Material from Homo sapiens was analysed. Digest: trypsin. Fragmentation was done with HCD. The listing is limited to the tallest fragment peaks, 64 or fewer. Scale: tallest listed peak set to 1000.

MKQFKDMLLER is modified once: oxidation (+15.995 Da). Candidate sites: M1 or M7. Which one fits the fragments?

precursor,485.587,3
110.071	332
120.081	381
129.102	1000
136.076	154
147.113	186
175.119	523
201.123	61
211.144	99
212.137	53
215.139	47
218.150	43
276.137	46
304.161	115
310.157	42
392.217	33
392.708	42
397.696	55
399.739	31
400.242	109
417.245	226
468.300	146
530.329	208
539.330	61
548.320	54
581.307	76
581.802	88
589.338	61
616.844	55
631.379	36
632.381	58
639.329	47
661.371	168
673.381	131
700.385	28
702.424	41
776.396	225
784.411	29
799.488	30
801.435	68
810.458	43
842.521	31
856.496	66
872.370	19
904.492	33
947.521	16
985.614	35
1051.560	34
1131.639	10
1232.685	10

M1, not M7, is consistent with b6(2+) at 397.696, y5 at 661.371 and y6 at 776.396. So it is M1: M(+15.99)KQFKDMLLER.

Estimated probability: 0.99
Fragment matches:
ion	m/z
y1	175.119
y2	304.161
y3	417.245
y4	530.329
y5	661.371
y6	776.396
y7	904.492
y8	1051.560
b2	276.137
b6(2+)	397.696
y9-H2O(2+)	581.307
y9-NH3(2+)	581.802
b2-CH4SO	212.137
imm(F)	120.081